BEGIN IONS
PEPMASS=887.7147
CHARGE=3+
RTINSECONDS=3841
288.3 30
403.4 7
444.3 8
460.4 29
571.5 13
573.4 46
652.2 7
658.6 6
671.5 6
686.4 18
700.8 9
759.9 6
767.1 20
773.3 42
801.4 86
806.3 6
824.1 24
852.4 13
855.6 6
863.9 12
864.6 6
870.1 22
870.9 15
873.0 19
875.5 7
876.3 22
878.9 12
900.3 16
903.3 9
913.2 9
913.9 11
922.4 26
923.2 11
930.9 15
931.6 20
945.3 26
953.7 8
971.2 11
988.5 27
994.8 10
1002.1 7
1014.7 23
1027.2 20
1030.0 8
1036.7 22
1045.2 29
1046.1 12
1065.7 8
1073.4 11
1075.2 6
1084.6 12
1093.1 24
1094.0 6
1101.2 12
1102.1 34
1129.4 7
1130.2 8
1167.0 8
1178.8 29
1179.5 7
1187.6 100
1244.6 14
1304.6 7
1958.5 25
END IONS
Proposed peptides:
1) GRDNQSDN(deam)GQDDNDN(deam)NVDILGDLR: medium
2) GRDNQSDNGQ(deam)DDNDN(deam)NVDILGDLR: very low
3) GRDNQSDN(deam)GQDDNDNN(deam)VDILGDLR: very low
From protein: Uncharacterized protein (NPIL_72661, A0A8X6MMH5); Protein's organism: Nephila pilipes; Neutral mass: 2660.122 Da
Peak annotations under the best match:
y(2)	288.3
y(3)	403.4
y(4)	460.4
y(5)	573.4
y(6)	686.4
y(7)	801.4
y(9)	1014.7
y(10)	1129.4
y(11)	1244.6
y(21) 2+	1167.0
b(5)	571.5
b(7)	773.3
b(10)	1073.4
b(12) 2+	652.2
b(14) 2+	767.1
b(15) 2+	824.1
b(17) 2+	930.9
b(18) 2+	988.5
b(19) 2+	1045.2
b(21) 2+	1130.2
b(22) 2+	1187.6
b(9) or y(17) 2+	945.3
y(20)-H2O 2+ or b(20) 2+	1101.2

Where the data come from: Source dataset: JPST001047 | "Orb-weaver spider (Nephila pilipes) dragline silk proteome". The sample comes from Nephila pilipes. The protease here was trypsin. The mass spectrometer used for acquisition was LTQ Orbitrap. MS2 resolution: low (0.5 m/z tolerance).